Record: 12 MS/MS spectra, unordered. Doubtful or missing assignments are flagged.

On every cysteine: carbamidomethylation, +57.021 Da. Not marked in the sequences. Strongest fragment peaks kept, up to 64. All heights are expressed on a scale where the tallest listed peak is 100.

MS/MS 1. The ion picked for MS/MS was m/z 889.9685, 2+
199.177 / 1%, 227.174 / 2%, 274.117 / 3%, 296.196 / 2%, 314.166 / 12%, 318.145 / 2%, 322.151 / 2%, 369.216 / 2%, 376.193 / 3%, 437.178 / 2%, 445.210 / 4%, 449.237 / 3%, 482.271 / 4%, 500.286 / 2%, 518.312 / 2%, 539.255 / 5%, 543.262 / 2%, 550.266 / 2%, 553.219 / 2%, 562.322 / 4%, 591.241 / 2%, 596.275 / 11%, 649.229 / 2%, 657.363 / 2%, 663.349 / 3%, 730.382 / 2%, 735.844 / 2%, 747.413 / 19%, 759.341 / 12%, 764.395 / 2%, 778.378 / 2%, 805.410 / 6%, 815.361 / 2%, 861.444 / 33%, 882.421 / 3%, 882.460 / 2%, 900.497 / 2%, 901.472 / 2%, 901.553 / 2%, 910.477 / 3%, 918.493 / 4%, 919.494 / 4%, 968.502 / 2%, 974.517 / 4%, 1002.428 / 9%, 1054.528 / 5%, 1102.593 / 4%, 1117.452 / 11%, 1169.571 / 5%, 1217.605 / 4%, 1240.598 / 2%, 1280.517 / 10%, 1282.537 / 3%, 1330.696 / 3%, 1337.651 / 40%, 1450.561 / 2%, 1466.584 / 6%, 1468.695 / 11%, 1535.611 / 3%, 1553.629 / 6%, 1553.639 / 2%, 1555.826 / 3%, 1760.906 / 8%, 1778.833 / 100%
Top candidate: YTAILN(deam)QIPSQSSSIR, probable
Monoisotopic mass: 1777.9210 Da | Taxon: Mus musculus
Identified fragments:
| m/z | ion |
|---|---|
| 764.395 | y7 |
| 861.444 | y8 +P |
| 974.517 | y9 +I |
| 1217.605 | y11 +N(deam)Q |
| 1330.696 | y12 +L |
| 449.237 | b4 |
| 562.322 | b5 +L |
| 805.410 | b7 +N(deam)Q |
| 918.493 | b8 +I |
| 1102.593 | b10 +PS |
| 318.145 | b3-H2O |
| 900.497 | b8-H2O |
| 901.472 | b8-NH3 |

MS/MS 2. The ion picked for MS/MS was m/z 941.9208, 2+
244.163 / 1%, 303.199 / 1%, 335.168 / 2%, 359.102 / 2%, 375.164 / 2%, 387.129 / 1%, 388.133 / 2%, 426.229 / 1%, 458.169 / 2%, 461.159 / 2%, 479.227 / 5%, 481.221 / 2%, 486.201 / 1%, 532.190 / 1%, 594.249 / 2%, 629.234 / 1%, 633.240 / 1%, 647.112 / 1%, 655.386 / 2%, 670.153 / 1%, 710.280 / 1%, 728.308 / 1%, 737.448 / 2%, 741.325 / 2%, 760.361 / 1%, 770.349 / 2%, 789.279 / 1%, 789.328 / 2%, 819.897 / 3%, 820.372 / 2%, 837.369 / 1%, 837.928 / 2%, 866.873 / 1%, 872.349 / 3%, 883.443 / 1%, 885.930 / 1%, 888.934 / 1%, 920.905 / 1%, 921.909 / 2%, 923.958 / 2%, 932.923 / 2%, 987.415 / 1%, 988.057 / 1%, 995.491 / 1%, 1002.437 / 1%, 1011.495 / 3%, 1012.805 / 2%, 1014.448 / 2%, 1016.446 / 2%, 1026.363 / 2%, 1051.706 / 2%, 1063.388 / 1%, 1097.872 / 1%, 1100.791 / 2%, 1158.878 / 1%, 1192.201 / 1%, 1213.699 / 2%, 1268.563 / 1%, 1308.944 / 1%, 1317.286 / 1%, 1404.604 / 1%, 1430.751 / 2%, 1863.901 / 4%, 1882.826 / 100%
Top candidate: M(ox)QE(-h2o)VVANLQYDDGSGMK, possible
Identified fragments:
| m/z | ion |
|---|---|
| 335.168 | y3 +GMK |
| 479.227 | y5 +GS |
| 594.249 | y6 +D |
| 872.349 | y8 +YD |
| 387.129 | b3 +M(ox)QE(-h2o) |
| 486.201 | b4 +V |
| 770.349 | b7 +VAN |
| 883.443 | b8 +L |
| 1011.495 | b9 +Q |
| 1404.604 | b12 +YDD |
| 932.923 | precursor-H2O++ |
| 1882.826 | precursor |

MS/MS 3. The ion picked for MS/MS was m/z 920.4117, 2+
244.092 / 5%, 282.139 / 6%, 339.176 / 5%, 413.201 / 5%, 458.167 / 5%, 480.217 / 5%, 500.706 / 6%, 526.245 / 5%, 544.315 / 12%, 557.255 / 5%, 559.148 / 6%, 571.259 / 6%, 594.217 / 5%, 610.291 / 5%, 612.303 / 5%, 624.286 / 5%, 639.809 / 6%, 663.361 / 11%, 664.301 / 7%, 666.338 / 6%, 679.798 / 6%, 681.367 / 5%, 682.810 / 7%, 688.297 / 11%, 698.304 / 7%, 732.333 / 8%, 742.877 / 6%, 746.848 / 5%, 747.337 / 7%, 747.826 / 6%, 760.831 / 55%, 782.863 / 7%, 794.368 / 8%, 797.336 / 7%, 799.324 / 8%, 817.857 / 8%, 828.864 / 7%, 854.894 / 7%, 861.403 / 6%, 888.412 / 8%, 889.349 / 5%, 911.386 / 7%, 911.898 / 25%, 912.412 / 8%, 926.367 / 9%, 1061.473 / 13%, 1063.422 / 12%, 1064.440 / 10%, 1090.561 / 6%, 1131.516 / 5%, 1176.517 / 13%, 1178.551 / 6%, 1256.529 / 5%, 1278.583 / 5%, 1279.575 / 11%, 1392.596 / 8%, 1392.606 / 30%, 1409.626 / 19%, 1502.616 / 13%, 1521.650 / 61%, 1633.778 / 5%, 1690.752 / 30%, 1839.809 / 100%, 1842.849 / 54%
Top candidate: EGSSHNWQHITDQIGM, possible
Identified fragments:
| m/z | ion |
|---|---|
| 664.301 | y6 |
| 926.367 | b8 |
| 1063.422 | b9 +H |
| 1176.517 | b10 +I |
| 1392.596 | b12 +TD |
| 760.831 | b13++ +Q |
| 1690.752 | b15 +IG |
| 594.217 | b6-H2O |
| 688.297 | b12-NH3++ |
| 1502.616 | b13-H2O |
| 911.386 | precursor-H2O++ |
| 911.898 | precursor-NH3++ |
| 1839.809 | precursor |

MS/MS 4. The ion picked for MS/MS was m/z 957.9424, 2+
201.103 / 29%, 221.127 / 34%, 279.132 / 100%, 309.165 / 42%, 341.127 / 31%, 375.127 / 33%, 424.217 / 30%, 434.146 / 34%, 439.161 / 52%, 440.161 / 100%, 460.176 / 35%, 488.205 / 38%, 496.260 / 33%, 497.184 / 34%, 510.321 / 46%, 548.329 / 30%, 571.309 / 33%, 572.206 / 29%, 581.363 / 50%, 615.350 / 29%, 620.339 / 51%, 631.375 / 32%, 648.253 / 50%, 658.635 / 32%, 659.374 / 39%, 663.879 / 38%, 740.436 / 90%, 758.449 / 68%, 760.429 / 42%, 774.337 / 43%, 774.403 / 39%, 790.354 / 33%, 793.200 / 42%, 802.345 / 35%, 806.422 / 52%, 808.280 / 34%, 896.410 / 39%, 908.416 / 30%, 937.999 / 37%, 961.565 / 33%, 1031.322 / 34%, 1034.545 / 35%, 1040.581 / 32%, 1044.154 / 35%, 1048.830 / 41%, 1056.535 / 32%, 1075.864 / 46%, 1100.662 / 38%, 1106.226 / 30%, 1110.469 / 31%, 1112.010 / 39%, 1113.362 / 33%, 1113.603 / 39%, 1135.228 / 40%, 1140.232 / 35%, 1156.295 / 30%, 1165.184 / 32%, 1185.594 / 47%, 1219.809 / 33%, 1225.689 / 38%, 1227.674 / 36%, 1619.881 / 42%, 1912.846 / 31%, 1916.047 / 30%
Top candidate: TFPSLLVACDVCLCPY, likely
Identified fragments:
| m/z | ion |
|---|---|
| 279.132 | y2 +PY |
| 439.161 | y3 +C |
| 659.374 | b6 |
| 758.449 | b7 +V |
| 740.436 | b7-H2O |
| 1185.594 | b11-H2O |
| 221.127 | a2 |

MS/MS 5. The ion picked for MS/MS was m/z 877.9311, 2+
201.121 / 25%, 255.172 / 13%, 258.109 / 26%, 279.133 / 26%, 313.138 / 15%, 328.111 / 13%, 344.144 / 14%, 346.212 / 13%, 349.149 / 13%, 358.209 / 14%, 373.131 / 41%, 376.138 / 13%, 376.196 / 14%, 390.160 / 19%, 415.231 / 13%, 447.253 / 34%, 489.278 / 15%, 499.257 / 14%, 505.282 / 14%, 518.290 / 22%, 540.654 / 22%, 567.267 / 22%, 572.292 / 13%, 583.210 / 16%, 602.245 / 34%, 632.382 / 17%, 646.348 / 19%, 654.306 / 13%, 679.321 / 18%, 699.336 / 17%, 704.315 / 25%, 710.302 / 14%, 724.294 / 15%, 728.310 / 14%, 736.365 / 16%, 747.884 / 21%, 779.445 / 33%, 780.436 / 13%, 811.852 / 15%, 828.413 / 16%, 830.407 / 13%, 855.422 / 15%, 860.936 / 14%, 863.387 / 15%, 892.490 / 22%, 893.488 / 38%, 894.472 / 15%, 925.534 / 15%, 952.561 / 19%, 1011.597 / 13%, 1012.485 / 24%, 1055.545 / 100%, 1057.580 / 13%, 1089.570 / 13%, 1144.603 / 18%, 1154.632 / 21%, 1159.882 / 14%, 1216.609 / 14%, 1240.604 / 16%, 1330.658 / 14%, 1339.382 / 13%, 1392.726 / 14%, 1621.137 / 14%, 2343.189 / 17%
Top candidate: DIN(deam)QEVYNFLATAGAK, likely
Identified fragments:
| m/z | ion |
|---|---|
| 346.212 | y4 |
| 447.253 | y5 +T |
| 518.290 | y6 +A |
| 892.490 | y9 +NFL |
| 1055.545 | y10 +Y |
| 1154.632 | y11 +V |
| 344.144 | b3 +DIN(deam) |
| 863.387 | b7 |
| 201.121 | a2 |

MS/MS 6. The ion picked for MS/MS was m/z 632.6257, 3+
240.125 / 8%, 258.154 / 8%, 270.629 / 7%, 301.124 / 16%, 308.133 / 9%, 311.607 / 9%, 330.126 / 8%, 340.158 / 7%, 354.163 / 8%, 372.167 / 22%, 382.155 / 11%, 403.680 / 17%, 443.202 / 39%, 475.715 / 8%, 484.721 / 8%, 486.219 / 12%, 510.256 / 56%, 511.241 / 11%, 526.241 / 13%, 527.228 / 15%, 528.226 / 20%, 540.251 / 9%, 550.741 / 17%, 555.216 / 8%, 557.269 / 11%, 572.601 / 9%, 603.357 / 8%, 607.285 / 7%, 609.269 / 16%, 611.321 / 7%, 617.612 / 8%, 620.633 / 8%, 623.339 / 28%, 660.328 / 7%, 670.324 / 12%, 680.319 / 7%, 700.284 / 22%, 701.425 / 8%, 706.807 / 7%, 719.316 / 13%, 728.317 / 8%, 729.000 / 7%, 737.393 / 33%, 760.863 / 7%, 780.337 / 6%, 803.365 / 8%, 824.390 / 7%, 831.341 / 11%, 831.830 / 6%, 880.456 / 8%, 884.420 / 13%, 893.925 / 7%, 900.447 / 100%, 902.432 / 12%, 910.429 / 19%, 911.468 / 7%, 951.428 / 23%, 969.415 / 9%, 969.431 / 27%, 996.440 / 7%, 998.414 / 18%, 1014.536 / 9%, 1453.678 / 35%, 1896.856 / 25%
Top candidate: YHAAPCNS(-h2o)IYNISFEK, probable
Monoisotopic mass: 1894.8672 Da | Taxon: Mus musculus
Identified fragments:
| m/z | ion |
|---|---|
| 510.256 | y4 |
| 623.339 | y5 +I |
| 737.393 | y6 +N |
| 900.447 | y7 +Y |
| 1453.678 | y12 |
| 301.124 | b2 +YH |
| 372.167 | b3 +A |
| 443.202 | b4 +A |
| 540.251 | b5 +P |
| 270.629 | b5++ |
| 700.284 | b6 +C |
| 996.440 | b9 +NS(-h2o)I |
| 354.163 | b3-H2O |
| 728.317 | b13-H2O++ |

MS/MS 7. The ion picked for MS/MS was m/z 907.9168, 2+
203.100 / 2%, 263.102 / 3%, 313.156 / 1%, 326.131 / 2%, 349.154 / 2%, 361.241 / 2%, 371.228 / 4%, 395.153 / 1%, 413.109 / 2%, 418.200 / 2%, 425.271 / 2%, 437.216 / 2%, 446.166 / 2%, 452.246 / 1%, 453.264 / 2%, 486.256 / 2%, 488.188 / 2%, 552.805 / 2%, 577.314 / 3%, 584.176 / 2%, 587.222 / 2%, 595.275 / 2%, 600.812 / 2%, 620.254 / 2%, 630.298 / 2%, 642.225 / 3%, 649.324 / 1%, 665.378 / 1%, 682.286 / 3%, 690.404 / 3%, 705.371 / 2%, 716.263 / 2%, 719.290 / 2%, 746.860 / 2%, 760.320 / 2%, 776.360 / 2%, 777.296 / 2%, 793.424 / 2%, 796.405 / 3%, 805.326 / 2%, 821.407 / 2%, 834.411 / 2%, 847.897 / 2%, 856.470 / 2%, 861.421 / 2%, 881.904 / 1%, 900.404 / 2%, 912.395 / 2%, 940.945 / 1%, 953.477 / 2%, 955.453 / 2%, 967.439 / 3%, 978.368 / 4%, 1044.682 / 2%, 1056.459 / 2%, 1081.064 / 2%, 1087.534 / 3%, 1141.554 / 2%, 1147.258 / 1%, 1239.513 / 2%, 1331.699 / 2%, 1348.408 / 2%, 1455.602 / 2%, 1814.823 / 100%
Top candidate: M(ox)EQQNSFD(-h2o)FLTDITK, unlikely / M(ox)EQQNS(-h2o)FDFLTDITK, unlikely / M(ox)E(-h2o)QQNSFDFLTDITK, unlikely
Same sequence; the site is what is uncertain.
Identified fragments (first sequence):
| m/z | ion |
|---|---|
| 361.241 | y3 +ITK |
| 577.314 | y5 +TD |
| 690.404 | y6 +L |
| 834.411 | y14++ |
| 978.368 | b8 |
| 716.263 | b6-H2O |
| 1814.823 | precursor |

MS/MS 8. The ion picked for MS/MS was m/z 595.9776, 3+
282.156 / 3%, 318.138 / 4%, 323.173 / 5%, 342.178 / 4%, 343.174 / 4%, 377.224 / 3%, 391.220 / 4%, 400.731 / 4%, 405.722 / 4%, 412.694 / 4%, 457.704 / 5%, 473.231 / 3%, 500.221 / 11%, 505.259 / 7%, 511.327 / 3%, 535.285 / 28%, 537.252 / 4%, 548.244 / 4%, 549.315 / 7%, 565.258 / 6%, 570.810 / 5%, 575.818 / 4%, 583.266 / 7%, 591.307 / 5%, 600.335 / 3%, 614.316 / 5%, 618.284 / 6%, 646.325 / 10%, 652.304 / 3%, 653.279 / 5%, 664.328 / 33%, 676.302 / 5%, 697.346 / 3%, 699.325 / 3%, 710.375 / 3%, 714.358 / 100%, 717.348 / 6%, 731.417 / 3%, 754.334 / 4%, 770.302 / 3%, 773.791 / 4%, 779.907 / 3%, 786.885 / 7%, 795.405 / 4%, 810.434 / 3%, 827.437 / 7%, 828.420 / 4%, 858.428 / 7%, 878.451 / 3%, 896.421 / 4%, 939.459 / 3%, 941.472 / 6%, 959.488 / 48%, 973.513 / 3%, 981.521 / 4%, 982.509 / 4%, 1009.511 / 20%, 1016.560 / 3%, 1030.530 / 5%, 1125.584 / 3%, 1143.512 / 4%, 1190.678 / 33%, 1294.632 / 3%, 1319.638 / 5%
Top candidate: TIRPMDIE(-h2o)AIEASVMK, unlikely
Identified fragments:
| m/z | ion |
|---|---|
| 377.224 | y3 +VMK |
| 535.285 | y5 +AS |
| 664.328 | y6 +E |
| 959.488 | y9 +E(-h2o)AI |
| 714.358 | b6 |
| 827.437 | b7 +I |
| 1009.511 | b9 +E(-h2o)A |
| 505.259 | b9++ |
| 646.325 | y6-H2O |
| 941.472 | y9-H2O |
| 697.346 | b6-NH3 |
| 810.434 | b7-NH3 |
| 981.521 | a9 |

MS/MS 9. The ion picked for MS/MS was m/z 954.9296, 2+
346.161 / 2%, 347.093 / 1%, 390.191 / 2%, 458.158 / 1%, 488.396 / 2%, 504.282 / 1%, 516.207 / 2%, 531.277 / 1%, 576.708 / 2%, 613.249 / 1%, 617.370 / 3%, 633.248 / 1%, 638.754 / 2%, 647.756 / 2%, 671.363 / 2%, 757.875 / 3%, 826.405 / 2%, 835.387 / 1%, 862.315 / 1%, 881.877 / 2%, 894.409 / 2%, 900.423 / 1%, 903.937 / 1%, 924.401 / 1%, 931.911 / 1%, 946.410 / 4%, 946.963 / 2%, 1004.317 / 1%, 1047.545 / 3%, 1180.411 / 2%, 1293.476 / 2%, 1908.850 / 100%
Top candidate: M(ox)LGDT(-h2o)CADCGTILLQDK, unlikely / M(ox)LGD(-h2o)TCADCGTILLQDK, unlikely / M(ox)LGDTCAD(-h2o)CGTILLQDK, unlikely
Same sequence; the site is what is uncertain.
Identified fragments (first sequence):
| m/z | ion |
|---|---|
| 390.191 | y3 +QDK |
| 1047.545 | y9 |
| 516.207 | b5 |
| 862.315 | b8 +CAD |
| 1180.411 | b11 +CGT |
| 1293.476 | b12 +I |
| 1004.317 | b9-H2O |
| 946.410 | precursor-NH3++ |

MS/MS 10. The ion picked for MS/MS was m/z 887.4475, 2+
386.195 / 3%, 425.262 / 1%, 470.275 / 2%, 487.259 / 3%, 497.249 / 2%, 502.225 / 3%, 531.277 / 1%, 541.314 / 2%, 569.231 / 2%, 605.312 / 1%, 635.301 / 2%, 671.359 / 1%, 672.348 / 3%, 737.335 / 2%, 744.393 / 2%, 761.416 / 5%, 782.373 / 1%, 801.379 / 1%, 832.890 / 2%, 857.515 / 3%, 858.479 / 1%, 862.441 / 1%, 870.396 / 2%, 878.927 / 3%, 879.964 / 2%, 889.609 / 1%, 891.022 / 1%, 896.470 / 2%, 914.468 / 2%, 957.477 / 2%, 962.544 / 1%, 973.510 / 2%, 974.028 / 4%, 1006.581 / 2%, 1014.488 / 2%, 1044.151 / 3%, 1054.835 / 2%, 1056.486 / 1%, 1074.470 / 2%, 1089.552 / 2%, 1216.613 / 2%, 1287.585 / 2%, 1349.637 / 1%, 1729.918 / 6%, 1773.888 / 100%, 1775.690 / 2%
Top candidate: GLLWAMEPDRPFWR, probable
Monoisotopic mass: 1772.8821 Da
Identified fragments:
| m/z | ion |
|---|---|
| 605.312 | y4 |
| 761.416 | y5 +R |
| 973.510 | y7 +PD |
| 487.259 | y7++ |
| 470.275 | b4 |
| 541.314 | b5 +A |
| 672.348 | b6 +M |
| 744.393 | y5-NH3 |
| 1287.585 | y10-NH3 |
| 737.335 | y11-NH3++ |
| 878.927 | precursor-NH3++ |
| 1773.888 | precursor |

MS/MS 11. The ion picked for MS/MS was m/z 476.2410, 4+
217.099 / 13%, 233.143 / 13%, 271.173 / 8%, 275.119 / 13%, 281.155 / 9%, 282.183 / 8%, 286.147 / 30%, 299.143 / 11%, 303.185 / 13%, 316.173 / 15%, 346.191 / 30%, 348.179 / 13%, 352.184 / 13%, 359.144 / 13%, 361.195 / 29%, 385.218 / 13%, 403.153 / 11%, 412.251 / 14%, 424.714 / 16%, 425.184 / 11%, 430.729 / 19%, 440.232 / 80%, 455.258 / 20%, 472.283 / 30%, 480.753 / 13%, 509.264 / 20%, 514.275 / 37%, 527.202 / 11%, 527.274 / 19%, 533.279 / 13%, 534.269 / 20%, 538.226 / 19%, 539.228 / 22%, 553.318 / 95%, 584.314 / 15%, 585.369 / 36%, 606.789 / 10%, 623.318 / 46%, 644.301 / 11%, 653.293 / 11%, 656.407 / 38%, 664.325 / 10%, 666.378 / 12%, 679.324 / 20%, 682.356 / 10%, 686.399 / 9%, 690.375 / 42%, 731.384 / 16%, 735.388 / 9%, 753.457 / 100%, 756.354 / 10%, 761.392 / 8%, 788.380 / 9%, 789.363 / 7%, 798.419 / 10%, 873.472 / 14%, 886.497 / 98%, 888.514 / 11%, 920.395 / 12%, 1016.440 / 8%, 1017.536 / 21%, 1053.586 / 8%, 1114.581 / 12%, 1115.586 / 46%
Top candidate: PYYNIHPMPVHLHQR, confident
Monoisotopic mass: 1900.9519 Da | Taxon: Mus musculus
Identified fragments:
| m/z | ion |
|---|---|
| 440.232 | y3 +HQR |
| 553.318 | y4 +L |
| 690.375 | y5 +H |
| 886.497 | y7 +PV |
| 1017.536 | y8 +M |
| 509.264 | y8++ |
| 1114.581 | y9 +P |
| 538.226 | b4 |
| 788.380 | b6 +IH |
| 606.789 | b10++ |
| 286.147 | y2-NH3 |
| 731.384 | y12-NH3++ |

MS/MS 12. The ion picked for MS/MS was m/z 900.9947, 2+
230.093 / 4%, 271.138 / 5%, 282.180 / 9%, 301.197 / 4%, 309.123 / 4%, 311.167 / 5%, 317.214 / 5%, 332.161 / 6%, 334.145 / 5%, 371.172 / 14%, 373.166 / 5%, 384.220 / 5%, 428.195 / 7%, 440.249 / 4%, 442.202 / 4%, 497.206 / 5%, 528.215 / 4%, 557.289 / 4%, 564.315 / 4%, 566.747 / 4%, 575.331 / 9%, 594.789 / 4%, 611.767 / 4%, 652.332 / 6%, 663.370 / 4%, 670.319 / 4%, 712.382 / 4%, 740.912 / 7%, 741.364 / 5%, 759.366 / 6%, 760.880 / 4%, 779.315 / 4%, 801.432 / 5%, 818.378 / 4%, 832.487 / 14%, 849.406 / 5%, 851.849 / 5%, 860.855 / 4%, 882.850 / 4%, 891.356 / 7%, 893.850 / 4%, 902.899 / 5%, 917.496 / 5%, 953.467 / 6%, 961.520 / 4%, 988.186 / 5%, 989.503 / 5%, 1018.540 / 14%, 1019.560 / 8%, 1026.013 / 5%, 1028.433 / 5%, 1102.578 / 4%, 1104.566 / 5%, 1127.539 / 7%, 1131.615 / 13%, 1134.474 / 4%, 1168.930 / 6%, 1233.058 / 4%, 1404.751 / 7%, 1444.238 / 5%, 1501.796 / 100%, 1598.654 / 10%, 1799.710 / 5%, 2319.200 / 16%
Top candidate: LSVPCILGESGISDIIK, probable
Monoisotopic mass: 1799.9703 Da | Taxon: Mus musculus
Identified fragments:
| m/z | ion |
|---|---|
| 575.331 | y5 |
| 832.487 | y8 +SGI |
| 961.520 | y9 +E |
| 1018.540 | y10 +G |
| 1131.615 | y11 +L |
| 1404.751 | y13 +CI |
| 1501.796 | y14 +P |
| 282.180 | b3-H2O |
| 371.172 | internal PCI |
| 670.319 | internal PCILGE |

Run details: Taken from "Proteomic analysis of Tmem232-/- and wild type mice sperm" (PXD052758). The origin of the sample is Mus musculus. Protease: trypsin. Data acquired on timsTOF Pro. Charge deconvolution was applied to those fragments whose charge was readable.